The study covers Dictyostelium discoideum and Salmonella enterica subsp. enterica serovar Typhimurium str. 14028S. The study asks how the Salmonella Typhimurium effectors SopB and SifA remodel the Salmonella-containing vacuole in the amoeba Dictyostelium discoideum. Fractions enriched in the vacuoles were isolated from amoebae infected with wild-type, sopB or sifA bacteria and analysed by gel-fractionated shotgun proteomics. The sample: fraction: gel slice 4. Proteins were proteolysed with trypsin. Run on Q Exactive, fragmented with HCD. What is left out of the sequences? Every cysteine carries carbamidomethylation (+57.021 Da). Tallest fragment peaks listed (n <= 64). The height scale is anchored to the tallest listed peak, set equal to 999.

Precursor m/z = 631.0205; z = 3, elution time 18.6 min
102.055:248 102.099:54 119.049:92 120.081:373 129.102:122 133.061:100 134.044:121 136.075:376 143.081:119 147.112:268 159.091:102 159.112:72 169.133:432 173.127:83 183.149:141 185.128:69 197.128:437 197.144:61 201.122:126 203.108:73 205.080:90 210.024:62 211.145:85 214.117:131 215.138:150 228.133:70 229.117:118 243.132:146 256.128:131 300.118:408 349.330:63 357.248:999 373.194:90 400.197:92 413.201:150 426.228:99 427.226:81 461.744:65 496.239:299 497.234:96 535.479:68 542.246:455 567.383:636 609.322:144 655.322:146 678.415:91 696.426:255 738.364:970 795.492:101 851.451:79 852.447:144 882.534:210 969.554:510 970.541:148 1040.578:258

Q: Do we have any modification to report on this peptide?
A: No modification to report.

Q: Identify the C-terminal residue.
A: Lysine, written K.

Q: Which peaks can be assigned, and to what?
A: [(147.112, "y1 +K"), (357.248, "y3 +PI"), (567.383, "y5 +PL"), (696.426, "y6 +E"), (795.492, "y7 +V"), (882.534, "y8 +S"), (969.554, "y9 +S"), (197.128, "b2 +PV"), (496.239, "b5 +PSD"), (609.322, "b6 +I"), (738.364, "b7 +E"), (851.451, "b8 +I"), (129.102, "y1-18"), (678.415, "y6-18"), (169.133, "a2"), (183.149, "int. PL-28"), (185.128, "int. IA"), (201.122, "int. DI-28"), (211.145, "int. PL"), (215.138, "int. IE-28"), (229.117, "int. DI"), (243.132, "int. IE"), (300.118, "int. PSD"), (413.201, "int. PSDI"), (542.246, "int. PSDIE"), (655.322, "int. PSDIEI"), (102.055, "immonium E")]

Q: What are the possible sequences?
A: PVPSDIEIASSVEPLPIK
Match confidence: very high, 99%
Other candidates: none

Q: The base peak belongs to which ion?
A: The ion observed at m/z 357.248 is y3. It represents the last 3 residues (PIK), charge 1+.